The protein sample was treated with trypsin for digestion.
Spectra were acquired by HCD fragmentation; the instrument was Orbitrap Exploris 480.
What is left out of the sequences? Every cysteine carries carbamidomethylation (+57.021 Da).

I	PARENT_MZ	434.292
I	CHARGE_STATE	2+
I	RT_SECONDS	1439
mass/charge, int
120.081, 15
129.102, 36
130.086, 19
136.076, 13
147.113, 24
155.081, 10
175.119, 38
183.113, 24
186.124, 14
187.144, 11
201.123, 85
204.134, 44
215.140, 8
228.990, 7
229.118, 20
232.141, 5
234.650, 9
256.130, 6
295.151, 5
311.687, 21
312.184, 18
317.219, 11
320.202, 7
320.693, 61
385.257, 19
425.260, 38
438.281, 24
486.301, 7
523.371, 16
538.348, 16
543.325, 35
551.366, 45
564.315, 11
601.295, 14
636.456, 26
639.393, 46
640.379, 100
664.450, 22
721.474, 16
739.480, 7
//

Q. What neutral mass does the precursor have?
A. A neutral mass of 866.569 Da follows from (m/z − 1.00728) × 2.

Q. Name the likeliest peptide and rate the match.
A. RPAIIIGK
Match probability: 0.95
Other possibilities: n/a

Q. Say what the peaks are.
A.
  147.113 y1
  204.134 y2
  317.219 y3
  438.281 b4
  551.366 b5
  664.450 b6
  721.474 b7
  129.102 y1-H2O
  130.086 y1-NH3
  186.124 y2-H2O
  523.371 a5
  636.456 a6

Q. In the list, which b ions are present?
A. b4, b5, b6 and b7.